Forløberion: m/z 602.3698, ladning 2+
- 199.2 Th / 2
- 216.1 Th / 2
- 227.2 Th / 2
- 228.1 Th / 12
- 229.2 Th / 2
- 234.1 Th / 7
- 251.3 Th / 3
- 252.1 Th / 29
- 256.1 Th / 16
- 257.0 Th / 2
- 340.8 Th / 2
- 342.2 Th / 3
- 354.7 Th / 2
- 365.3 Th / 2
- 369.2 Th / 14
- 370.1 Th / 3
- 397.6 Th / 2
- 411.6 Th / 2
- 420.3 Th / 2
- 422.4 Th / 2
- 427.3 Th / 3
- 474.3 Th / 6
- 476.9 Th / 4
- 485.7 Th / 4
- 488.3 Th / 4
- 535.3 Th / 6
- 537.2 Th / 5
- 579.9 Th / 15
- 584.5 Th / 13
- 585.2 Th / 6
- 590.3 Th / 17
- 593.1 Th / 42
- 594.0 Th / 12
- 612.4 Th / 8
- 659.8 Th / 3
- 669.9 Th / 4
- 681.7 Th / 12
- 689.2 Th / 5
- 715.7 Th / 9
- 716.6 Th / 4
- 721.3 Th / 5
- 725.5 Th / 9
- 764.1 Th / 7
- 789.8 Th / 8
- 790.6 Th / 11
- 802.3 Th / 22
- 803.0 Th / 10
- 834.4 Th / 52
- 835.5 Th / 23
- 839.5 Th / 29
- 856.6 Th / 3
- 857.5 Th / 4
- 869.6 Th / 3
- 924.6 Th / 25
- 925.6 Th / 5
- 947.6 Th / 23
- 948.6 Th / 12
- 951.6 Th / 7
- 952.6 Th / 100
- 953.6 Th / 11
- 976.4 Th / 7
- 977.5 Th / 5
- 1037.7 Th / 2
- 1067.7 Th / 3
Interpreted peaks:
952.6,b8+
593.1,p-H2O++
252.1,y2+ or a2+
839.5,b7+
924.6,y8+
953.6,b8+ M+1
725.5,b6+
612.4,b5+
234.1,y2-H2O+
925.6,y8+ M+1
427.3,y7++
1037.7,y9+
365.3,y3+
Peptide matches:
1. R[+10.0083]IAFNINIPK[+8.0142], very high
Molecular formula: C43[13C]12H92N10[15N]6O13
Monoisotopic mass: 1202.7254 Da
Mass error: -0.3 ppm
Cleavages seen: 7 of 9
Protein: Succinate--CoA ligase [ADP-forming] subunit beta (sucC, A6QGE5)
Protein positions: 162-171
Precursor neutral mass: 1202.725 Da

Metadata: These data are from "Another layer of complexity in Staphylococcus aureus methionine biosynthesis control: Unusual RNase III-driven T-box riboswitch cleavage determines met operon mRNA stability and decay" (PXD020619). Derived from Staphylococcus aureus subsp. aureus str. Newman. Sample conditions: strain: Newman; material: cells; medium: chemically defined medium without methionine; treatment: methionine addition after methionine deprivation; dose: 10 mM methionine. Enzyme used for proteolysis: trypsin. Fragment m/z values are accurate only to about 0.5.